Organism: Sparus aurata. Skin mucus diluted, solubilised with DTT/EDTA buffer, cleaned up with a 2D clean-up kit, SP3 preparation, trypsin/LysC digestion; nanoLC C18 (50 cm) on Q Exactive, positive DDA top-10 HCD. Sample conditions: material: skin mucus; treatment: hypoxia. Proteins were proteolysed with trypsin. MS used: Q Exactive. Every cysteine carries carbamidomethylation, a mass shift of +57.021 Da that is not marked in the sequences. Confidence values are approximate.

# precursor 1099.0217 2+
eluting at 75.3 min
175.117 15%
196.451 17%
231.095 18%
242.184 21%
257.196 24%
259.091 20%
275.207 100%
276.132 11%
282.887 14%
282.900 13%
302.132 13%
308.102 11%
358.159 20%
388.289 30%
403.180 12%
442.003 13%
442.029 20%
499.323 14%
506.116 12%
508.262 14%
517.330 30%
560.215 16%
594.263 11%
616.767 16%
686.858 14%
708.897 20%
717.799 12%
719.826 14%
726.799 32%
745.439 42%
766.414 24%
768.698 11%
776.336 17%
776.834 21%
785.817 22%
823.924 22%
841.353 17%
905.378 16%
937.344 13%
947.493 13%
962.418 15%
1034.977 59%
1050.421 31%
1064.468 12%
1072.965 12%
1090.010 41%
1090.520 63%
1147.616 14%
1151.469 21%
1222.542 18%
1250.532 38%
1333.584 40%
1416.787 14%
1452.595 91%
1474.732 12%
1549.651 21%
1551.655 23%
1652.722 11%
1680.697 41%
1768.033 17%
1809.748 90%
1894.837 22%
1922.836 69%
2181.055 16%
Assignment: GAFCDDDRITVSDVEEIKK 0.99
PTMs: only the fixed ones; Chemical formula: C92H149N25O35S; Theoretical neutral mass: 2196.0369 Da; Precursor error: -3.6 ppm; Backbone bonds with an ion: 14 of 18; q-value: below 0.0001; Source protein: Inositol-1-monophosphatase (LOC115570187, A0A671WEN1); Precursor neutral mass: 2196.029 Da; Order not fixed by the main ion series: G1-A2, C4-D5, S12-D13
Ions assigned: 231.10: int(EE-CO); 242.18: int(IK); 257.20: y2-H2O; 259.09: int(EE); 275.21: y2; 276.13: b3; 302.13: int(VSD); 308.10: int(FC); 358.16: int(VEE); 388.29: y3; 403.18: int(TVSD); 499.32: y4-H2O; 506.12: int(CDDD); 517.33: y4; 616.77: b11-H2O^2; 708.90: y12^2; 717.80: b13-H2O^2; 726.80: b13^2; 745.44: y6; 766.41: y13^2; 776.34: b14^2; 776.83: b14^2+i; 823.92: y14^2; 905.38: b16^2; 937.34: b8; 947.49: y8; 1034.98: y17^2; 1050.42: b9; 1090.01: precursor-H2O^2; 1090.52: precursor-NH3^2; 1147.62: y10; 1151.47: b10; 1222.54: a11; 1250.53: b11; 1416.79: y12; 1452.60: b13; 1551.66: b14; 1680.70: b15; 1809.75: b16; 1894.84: a17; 1922.84: b17